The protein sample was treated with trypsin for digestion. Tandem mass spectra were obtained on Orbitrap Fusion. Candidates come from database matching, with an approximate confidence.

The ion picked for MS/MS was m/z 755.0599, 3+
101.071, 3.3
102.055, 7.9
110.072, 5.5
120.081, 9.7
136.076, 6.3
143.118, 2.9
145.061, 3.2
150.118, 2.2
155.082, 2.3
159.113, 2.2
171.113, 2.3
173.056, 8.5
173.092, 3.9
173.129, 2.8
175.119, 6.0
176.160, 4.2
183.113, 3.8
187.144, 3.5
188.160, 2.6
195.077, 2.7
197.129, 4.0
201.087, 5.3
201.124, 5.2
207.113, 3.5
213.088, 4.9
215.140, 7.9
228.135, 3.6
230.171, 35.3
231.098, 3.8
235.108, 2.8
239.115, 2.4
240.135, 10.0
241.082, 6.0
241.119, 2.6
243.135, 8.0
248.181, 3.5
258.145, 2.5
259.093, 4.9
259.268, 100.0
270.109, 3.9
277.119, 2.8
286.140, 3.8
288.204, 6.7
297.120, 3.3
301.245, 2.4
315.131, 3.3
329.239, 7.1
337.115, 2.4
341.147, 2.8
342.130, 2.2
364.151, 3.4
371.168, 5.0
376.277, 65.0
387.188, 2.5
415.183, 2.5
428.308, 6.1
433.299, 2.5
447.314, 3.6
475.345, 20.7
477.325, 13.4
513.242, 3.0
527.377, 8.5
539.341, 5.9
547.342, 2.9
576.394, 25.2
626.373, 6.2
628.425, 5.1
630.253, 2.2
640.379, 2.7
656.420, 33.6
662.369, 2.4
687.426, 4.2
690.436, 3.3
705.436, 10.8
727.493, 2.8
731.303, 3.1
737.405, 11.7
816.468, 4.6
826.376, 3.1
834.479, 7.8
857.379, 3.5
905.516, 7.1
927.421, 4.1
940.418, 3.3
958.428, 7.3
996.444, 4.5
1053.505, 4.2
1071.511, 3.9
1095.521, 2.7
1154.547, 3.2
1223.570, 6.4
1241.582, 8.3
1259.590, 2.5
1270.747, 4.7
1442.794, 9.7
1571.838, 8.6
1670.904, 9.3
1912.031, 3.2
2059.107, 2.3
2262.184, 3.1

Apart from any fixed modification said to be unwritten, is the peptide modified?
Yes, it bears a TMT 6/10/11-plex tag on K19.

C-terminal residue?
Lysine, i.e. K.

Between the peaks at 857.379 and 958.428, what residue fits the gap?
They sit 101.049 apart, and that matches threonine (T) (residue mass 101.048).

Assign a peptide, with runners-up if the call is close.
GAVTEFDHTLTSVAEETVK[+229.1629]
Probability correct: 99%

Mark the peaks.
a2	101.071
imm. E	102.055
imm. H	110.072
imm. F	120.081
b3	228.135
intact tag	230.171
int(SVA-H2O)	240.135
int(SVA)	258.145
y1	376.277
int(SVAE)	387.188
y2	475.345
y3	576.394
y4-H2O	687.426
y4	705.436
y5-H2O	816.468
y5	834.479
b8	857.379
y6	905.516
b9-H2O	940.418
b9	958.428
b10-H2O	1053.505
b10	1071.511
b11-H2O	1154.547
b12-H2O	1241.582
b12	1259.590

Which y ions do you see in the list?
y1, y2, y3, y4, y5 and y6.

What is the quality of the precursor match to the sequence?
Theory gives m/z 755.0600; the error is then -0.2 ppm.

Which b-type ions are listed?
b3, b8, b9, b10 and b12.